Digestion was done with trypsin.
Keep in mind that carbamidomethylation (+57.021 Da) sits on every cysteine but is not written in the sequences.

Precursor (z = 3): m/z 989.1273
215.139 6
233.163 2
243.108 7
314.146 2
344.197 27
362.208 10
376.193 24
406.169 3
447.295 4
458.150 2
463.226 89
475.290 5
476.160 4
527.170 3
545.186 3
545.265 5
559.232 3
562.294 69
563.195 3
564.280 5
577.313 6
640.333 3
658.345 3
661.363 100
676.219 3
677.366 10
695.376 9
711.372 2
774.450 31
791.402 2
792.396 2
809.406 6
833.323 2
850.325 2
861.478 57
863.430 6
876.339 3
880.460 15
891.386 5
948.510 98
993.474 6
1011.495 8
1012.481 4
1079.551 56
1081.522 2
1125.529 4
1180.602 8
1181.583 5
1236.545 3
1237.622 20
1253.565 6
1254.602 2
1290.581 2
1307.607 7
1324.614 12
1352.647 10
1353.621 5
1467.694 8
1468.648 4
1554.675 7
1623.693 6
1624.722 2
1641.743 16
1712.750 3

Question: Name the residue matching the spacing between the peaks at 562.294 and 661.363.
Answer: The residue mass of valine (V) is 99.068, which matches the gap of 99.069.

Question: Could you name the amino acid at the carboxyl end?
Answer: Arginine, symbol R.

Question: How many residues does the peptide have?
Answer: Peptide length = 28 residues.

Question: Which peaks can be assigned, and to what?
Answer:
376.193 y3 +SNR
463.226 y4 +S
562.294 y5 +V
661.363 y6 +V
774.450 y7 +I
861.478 y8 +S
948.510 y9 +S
1079.551 y10 +M
1180.602 y11 +T
1237.622 y12 +G
1352.647 y13 +D
1641.743 y16 +SSD
215.139 b2 +LT
362.208 b3 +F
475.290 b4 +L
695.376 b6 +GY
880.460 b8 +NA
1011.495 b9 +M
1125.529 b10 +N
545.265 y5-NH3
1624.722 y16-NH3
344.197 b3-H2O
677.366 b6-H2O
791.402 b7-H2O
792.396 b7-NH3
863.430 b8-NH3
1307.607 b12-NH3
447.295 a4
243.108 internal NQ
314.146 internal NQA
406.169 internal GYNA

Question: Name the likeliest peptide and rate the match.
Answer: LTFLGYNAMNQASSDDGTMSSIVVSSNR (almost certain)

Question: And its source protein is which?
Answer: NodB homology domain-containing protein (SMACR_07191, A0A8S8ZTM7), residues 239 to 266.

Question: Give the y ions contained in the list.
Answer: y3, y4, y5, y6, y7, y8, y9, y10, y11, y12, y13 and y16.

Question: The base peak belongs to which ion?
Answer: The signal at m/z 661.363 is annotated y6: the last 6 residues (VVSSNR), charge 1+.

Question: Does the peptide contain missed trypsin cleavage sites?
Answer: Zero missed sites.